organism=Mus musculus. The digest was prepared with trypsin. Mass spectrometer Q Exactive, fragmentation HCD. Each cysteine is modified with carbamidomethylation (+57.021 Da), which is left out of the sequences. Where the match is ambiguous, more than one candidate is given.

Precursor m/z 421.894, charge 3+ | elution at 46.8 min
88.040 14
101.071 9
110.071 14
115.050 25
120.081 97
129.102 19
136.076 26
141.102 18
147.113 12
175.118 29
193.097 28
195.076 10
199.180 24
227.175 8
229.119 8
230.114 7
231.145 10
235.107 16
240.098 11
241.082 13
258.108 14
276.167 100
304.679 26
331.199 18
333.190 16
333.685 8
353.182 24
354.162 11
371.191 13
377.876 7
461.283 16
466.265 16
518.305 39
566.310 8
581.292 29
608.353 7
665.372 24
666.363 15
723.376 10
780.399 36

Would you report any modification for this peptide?
Yes, the peptide has a diglycine remnant of ubiquitin on K7.

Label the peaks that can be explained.
175.118 = y_1, 276.167 = y_2, 518.305 = y_3, 665.372 = y_4, 333.190 = y_4(2+), 780.399 = y_5, 258.108 = b_2, 371.191 = b_3, 240.098 = b_2-H2O, 241.082 = b_2-NH3, 353.182 = b_3-H2O, 354.162 = b_3-NH3, 466.265 = b_4-H2O, 581.292 = b_5-H2O, 101.071 = a_1, 230.114 = a_2, 199.180 = LI-CO internal, 227.175 = LI internal, 229.119 = ID internal, 88.040 = imm(D), 120.081 = imm(F)

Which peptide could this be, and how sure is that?
QELIDFK[GG]TR (confident)

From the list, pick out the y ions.
y1, y2, y3, y4 and y5.

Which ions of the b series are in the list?
b2 and b3.

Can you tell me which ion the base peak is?
m/z 276.167: y_2, the last 2 residues (TR), charge 1+.

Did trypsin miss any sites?
The peptide contains none.